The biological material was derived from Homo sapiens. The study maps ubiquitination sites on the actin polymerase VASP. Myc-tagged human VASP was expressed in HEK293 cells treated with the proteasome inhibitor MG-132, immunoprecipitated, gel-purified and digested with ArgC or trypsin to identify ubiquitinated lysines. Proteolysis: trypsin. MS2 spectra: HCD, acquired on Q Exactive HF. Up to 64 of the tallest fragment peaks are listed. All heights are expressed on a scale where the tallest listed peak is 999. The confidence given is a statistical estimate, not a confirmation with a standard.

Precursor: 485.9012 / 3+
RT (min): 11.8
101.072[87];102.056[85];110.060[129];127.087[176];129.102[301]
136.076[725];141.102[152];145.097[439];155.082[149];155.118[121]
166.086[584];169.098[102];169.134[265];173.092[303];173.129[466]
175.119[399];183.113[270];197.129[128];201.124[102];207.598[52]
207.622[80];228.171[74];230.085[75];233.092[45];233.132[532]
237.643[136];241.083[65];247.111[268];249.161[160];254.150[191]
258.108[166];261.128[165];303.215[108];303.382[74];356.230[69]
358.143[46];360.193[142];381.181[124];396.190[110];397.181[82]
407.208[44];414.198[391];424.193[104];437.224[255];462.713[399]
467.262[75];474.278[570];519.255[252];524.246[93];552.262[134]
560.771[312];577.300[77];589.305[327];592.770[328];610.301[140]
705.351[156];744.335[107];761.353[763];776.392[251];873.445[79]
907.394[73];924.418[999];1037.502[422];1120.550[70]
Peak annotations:
- y1, 175.119
- y2, 303.215
- y4, 474.278
- y4++, 237.643
- y5, 589.305
- y6, 761.353
- y6++, 381.181
- y7, 924.418
- y7++, 462.713
- y8, 1037.502
- y8++, 519.255
- y9++, 592.770
- b2, 173.092
- y6-NH3, 744.335
- y7-NH3, 907.394
- y9-CH4SO++, 560.771
- b2-H2O, 155.082
- b3-H2O, 254.150
- a2, 145.097
- internal TV-CO, 173.129
- internal TV-H2O, 183.113
- internal TV, 201.124
- internal M[Oxidation]L-CO, 233.132
- internal VM[Oxidation], 247.111
- internal M[Oxidation]L, 261.128
- internal VM[Oxidation]L, 360.193
- internal M[Oxidation]LY, 424.193
- imm Y, 136.076
Rank 1: ATVM[Oxidation]LYD[Carbamidomethyl]DGNKR 90%
Calculated mass: 1454.6824 Da
Bonds covered: 9 of 11
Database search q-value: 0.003
From protein: Vasodilator-stimulated phosphoprotein (VASP, P50552)
Protein positions: 11-22
Taxon: Homo sapiens
Residues whose order the peaks leave open: A1-T2, G9-N10